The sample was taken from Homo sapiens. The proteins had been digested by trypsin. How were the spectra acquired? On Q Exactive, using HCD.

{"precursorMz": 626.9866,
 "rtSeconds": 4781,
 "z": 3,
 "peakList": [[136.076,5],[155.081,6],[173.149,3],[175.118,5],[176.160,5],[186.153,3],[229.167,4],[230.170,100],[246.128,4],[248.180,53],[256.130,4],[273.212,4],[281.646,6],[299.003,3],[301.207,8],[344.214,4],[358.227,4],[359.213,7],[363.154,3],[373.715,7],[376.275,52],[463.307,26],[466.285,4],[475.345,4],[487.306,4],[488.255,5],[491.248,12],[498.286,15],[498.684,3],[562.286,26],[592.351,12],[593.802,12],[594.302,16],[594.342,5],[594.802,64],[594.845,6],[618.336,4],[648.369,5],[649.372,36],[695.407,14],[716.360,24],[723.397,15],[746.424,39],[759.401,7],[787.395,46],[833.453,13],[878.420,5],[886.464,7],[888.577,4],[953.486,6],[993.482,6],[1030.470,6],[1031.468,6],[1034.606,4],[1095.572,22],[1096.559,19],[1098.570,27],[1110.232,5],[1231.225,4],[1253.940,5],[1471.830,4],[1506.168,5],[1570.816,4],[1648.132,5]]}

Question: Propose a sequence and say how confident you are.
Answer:
#1 (tmt)-NM(ox)APGAVC(cam)SPGESK(tmt): 0.99

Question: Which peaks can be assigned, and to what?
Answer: {"230.170": "tag ion", "344.214": "b1", "373.715": "y5^2", "376.275": "y1", "463.307": "y2", "491.248": "b2", "498.286": "b3-64", "562.286": "b3", "592.351": "y3", "649.372": "y4", "716.360": "b5", "723.397": "b6-64", "746.424": "y5", "759.401": "a6", "787.395": "b6", "833.453": "y6", "886.464": "b7", "993.482": "y7"}

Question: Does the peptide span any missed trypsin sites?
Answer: Zero.